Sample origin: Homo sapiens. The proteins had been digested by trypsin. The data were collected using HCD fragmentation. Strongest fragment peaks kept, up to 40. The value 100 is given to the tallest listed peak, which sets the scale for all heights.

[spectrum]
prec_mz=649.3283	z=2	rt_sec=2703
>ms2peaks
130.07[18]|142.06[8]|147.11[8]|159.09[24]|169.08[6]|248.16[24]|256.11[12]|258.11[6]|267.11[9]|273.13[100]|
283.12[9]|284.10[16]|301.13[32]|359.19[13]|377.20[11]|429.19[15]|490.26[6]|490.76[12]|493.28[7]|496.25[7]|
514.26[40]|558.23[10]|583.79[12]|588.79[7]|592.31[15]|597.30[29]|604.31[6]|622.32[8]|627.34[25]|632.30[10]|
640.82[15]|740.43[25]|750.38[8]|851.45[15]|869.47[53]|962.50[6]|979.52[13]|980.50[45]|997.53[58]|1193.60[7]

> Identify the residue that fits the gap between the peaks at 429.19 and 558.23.
The gap amounts to 129.04; the matching residue is glutamate (E) at residue mass 129.04.

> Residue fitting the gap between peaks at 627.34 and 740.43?
The match is leucine or isoleucine (L/I): gap 113.09, residue mass 113.08.

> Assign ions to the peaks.
147.11 y(1), 248.16 y(2), 377.20 y(3), 514.26 y(4), 627.34 y(5), 740.43 y(6), 869.47 y(7), 997.53 y(8), 592.31 y(9)^2+, 301.13 b(2), 429.19 b(3), 558.23 b(4), 359.19 y(3)-18, 496.25 y(4)-18, 851.45 y(7)-18, 979.52 y(8)-18, 980.50 y(8)-17, 490.26 y(8)-18^2+, 490.76 y(8)-17^2+, 583.79 y(9)-17^2+, 283.12 b(2)-18, 284.10 b(2)-17, 273.13 a(2), 640.82 prec-17^2+, 258.11 internal QE, 267.11 internal HE, 493.28 internal ELLH, 159.09 Imm-W

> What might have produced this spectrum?
NWQELLHETK 0.99

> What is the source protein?
Synaptonemal complex central element protein 3 (SYCE3, A1L190), residues 76 to 85.